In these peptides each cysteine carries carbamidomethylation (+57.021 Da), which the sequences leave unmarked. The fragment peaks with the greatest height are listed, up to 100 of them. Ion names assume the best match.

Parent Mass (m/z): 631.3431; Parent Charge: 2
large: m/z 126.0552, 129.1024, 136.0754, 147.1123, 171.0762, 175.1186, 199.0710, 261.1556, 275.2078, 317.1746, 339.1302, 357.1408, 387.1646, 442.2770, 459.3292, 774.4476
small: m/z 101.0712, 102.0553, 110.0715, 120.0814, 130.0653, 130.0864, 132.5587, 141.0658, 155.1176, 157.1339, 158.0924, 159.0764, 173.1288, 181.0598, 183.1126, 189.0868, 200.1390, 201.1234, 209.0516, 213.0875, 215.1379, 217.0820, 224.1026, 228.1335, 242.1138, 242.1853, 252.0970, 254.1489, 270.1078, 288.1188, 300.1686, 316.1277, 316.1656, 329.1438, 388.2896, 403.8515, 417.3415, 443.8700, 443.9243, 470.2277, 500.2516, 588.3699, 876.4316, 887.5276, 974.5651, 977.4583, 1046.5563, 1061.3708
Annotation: 147.11 y1 +K, 275.21 y2 +K, 388.29 y3 +L, 459.33 y4 +A, 588.37 y5 +E, 774.45 y6 +W, 887.53 y7 +L, 974.57 y8 +S, 217.08 b2 +ES, 288.12 b3 +A, 129.10 y1-H2O, 130.09 y1-NH3, 199.07 b2-H2O, 270.11 b3-H2O, 357.14 b4-H2O, 470.23 b5-H2O, 102.06 a1, 189.09 a2, 387.16 WEA internal, 500.25 LWEA internal
Sequence: ESASLWEALKK
Confidence: high, 99%
Modified residues: none
Molecular formula: C57H92N14O18
Precursor error: +0.2 ppm
Explained intensity: 50%
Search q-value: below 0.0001
Neutral mass: 1260.672 Da
Order not fixed by the main ion series: E1-S2

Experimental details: Sample conditions: material: cell pellet. Protein digestion was performed with trypsin. What were the spectra measured on? Q Exactive.